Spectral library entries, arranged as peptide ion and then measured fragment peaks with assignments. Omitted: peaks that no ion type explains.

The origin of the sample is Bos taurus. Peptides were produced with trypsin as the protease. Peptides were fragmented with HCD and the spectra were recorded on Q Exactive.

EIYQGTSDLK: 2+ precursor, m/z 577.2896
```text
(911.4468 55) "y8"
(748.3861 25) "y7"
(731.3572 43) "y7-17"
(620.3248 100) "y6"
(260.1967 37) "y2"
(243.1326 20) "b2"
(215.1387 80) "a2"
(147.1126 46) "y1"
```
Confidence: almost certain, 99%

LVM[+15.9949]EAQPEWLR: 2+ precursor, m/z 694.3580
```text
(1175.5540 26) "y9"
(1111.5504 20) "y9-64"
(1028.5229 31) "y8"
(899.4687 33) "y7"
(828.4398 33) "y6"
(700.3773 100) "y5"
(588.2779 10) "y9^2+"
(474.2757 10) "y3"
(360.1948 13) "b3"
(348.1227 16) "int M[+15.9949]EA"
(288.2031 10) "y2"
(277.0849 21) "int M[+15.9949]E"
(213.1596 14) "b2"
(185.1645 25) "a2"
(175.1191 19) "y1"
(159.0916 11) "immonium W"
```
Confidence: almost certain, 99%